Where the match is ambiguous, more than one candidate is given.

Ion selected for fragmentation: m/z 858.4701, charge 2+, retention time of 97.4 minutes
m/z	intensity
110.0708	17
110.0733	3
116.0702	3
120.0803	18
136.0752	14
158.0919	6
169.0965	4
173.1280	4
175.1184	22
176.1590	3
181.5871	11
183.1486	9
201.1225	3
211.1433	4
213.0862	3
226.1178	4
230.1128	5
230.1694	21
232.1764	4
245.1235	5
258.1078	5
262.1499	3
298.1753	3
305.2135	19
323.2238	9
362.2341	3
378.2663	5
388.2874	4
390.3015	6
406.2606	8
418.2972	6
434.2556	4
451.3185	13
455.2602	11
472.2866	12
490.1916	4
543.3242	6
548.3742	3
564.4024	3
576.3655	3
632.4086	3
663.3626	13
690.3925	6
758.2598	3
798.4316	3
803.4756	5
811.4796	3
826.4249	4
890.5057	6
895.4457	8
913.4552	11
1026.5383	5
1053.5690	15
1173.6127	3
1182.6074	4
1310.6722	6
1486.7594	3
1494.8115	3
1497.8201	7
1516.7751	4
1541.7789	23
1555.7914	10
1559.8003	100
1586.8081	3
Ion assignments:
- 175.1184: y1+
- 262.1499: y2+
- 472.2866: y4+
- 543.3242: y5+
- 690.3925: y6+
- 803.4756: y7+
- 890.5057: y8+
- 1053.5690: y9+
- 1182.6074: y10+
- 1310.6722: y11+
- 406.2606: b1+
- 663.3626: b3+
- 826.4249: b4+
- 913.4552: b5+
- 1026.5383: b6+
- 1173.6127: b7+
- 158.0919: y1-NH3+
- 245.1235: y2-NH3+
- 455.2602: y4-NH3+
- 895.4457: b5-H2O+
- 378.2663: a1+
- 798.4316: a4+
- 298.1753: PLS internal
- 120.0803: imm(F)
- 136.0752: imm(Y)
- 305.2135: tag ion
Call: [TMTpro]-TQEYSIFAPLSR (prob. 99%)
PTMs: a TMTpro tag on the N-terminus
Molecular formula: C72[13C]7H123N17[15N]2O23
Theoretical neutral mass: 1714.9215 Da
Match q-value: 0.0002
Residues the ladder does not order: P9-L10

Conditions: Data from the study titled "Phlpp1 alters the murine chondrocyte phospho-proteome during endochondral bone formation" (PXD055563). Source organism: Mus musculus. Protease for the digest: trypsin. The experiment used Orbitrap Fusion Lumos as its mass spectrometer.